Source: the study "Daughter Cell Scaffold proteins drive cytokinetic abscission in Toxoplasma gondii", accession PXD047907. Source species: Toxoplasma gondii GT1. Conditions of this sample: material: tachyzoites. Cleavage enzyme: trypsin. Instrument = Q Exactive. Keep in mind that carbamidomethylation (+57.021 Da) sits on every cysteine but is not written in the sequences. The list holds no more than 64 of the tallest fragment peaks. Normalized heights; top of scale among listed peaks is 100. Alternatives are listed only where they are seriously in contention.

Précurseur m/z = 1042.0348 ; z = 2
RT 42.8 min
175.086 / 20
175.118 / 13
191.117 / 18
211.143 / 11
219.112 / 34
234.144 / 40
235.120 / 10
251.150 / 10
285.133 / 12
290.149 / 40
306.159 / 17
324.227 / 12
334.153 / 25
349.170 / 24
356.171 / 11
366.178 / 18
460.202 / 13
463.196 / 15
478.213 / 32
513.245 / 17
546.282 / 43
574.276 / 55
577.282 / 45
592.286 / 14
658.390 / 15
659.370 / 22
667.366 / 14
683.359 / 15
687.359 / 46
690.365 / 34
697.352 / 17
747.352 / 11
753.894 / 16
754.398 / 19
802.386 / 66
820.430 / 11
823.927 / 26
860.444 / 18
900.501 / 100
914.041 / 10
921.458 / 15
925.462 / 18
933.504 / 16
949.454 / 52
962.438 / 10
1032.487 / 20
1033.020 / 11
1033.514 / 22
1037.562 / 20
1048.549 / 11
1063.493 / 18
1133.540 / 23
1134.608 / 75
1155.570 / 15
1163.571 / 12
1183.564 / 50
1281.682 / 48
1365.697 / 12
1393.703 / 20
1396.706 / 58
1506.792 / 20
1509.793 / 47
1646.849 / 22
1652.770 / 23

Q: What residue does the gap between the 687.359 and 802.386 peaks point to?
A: A difference of 115.027 is observed; it matches aspartate (D), residue mass 115.027.

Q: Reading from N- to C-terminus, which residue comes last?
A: Lysine, written K.

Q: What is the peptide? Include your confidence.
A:
  AFAFHLDFPHPIIVEDSK	very strong

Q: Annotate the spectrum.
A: 191.117 [a2] | 211.143 [internal-PI] | 219.112 [b2] | 234.144 [y2] | 235.120 [internal-PH] | 251.150 [internal-HL] | 285.133 [internal-FH] | 290.149 [b3] | 324.227 [internal-PII] | 349.170 [y3] | 356.171 [internal-AFH] | 366.178 [internal-FAF] | 460.202 [y4-H2O] | 478.213 [y4] | 513.245 [internal-FHLD] | 546.282 [a5] | 574.276 [b5] | 577.282 [y5] | 592.286 [b10++] | 667.366 [internal-PIIVED] | 687.359 [b6] | 690.365 [y6] | 697.352 [b12++] | 753.894 [b13++] | 754.398 [b13++ iso1] | 802.386 [b7] | 823.927 [y14++] | 900.501 [y8] | 921.458 [a8] | 925.462 [b16++] | 949.454 [b8] | 1033.020 [p-H2O++] | 1033.514 [p-NH3++] | 1037.562 [y9] | 1134.608 [y10] | 1155.570 [a10] | 1183.564 [b10] | 1281.682 [y11] | 1393.703 [b12] | 1396.706 [y12] | 1506.792 [b13] | 1509.793 [y13] | 1646.849 [y14]

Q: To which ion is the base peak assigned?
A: mz=900.501; ion=y8; description=the last 8 residues (PIIVEDSK), charge 1+

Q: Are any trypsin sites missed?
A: Zero.